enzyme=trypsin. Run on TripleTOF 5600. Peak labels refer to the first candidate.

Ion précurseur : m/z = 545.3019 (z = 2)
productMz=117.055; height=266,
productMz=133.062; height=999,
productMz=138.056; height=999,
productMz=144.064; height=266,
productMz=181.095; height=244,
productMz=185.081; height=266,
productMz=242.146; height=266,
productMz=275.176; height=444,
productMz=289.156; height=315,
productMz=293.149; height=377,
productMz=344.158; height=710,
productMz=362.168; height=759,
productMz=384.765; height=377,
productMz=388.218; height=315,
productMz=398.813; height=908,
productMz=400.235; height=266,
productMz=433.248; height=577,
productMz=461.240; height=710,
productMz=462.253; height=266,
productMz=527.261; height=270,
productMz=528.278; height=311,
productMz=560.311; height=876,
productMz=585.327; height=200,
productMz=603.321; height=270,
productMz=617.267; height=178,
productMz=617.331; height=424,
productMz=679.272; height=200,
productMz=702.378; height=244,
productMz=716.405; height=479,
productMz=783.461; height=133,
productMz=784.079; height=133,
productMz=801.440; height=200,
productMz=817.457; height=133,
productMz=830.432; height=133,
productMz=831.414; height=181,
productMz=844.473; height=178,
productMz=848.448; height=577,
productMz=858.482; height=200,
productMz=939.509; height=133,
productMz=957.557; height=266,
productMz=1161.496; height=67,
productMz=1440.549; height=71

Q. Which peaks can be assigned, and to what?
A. 133.062 (y(1)+); 560.311 (internal PTYVV); 461.240 (internal PTYV); 848.448 (y(8)+); 617.331 (internal PTYVVG); 289.156 (y(3)+); 388.218 (y(4)+); 603.321 (b(6)+); 242.146 (b(3)+); 957.557 (b(10)+); 702.378 (b(7)+); 801.440 (b(8)+); 858.482 (b(9)+); 831.414 (y(8)-NH3+); 830.432 (y(8)-H2O+)

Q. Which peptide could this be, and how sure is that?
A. GAIPTYVVGVN
Posterior probability: 0.99

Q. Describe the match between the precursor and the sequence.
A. Since the calculated m/z is 545.3006, the error works out to +2.4 ppm.

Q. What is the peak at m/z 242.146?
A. m/z 242.146 is labelled b(3)+, which refers to the first 3 residues (GAI), charge 1+.

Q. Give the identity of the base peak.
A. m/z 133.062 = y(1)+; the last residue (N), charge 1+.